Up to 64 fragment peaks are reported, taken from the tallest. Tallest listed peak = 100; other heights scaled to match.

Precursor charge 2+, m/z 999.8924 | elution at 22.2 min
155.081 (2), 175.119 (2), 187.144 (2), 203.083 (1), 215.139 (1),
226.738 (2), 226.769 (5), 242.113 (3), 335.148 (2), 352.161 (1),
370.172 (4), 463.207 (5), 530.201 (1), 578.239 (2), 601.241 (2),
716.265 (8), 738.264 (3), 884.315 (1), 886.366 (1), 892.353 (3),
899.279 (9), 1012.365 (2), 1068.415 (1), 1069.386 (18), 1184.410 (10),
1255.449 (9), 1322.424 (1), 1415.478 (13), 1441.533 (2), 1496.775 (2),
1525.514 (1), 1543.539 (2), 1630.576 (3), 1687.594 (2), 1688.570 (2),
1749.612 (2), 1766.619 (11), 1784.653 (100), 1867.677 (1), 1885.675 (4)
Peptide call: unassigned
Precursor neutral mass: 1997.770 Da

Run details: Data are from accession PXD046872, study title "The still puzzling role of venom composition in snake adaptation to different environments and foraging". Venoms from five sympatric pit viper species (Bothrocophias hyoprora, Bothrops taeniatus, Bothrops bilineatus smaragdinus, Bothrops brazili, Bothrops atrox) collected in the wild in the Amazon rainforest were compared. The aim was to see whether venom composition relates to arboreal versus terrestrial habitat or to species dispersal. Venom gland transcriptomes served as the database for shotgun proteomics of venoms pooled per species, each injected three times. Sample conditions: material: venom (pooled per species); extract: in-solution tryptic digest (FASP); setting: wild-caught, Amazon rainforest. Peptides were generated by digestion with trypsin. The instrument used was Orbitrap Exploris 480.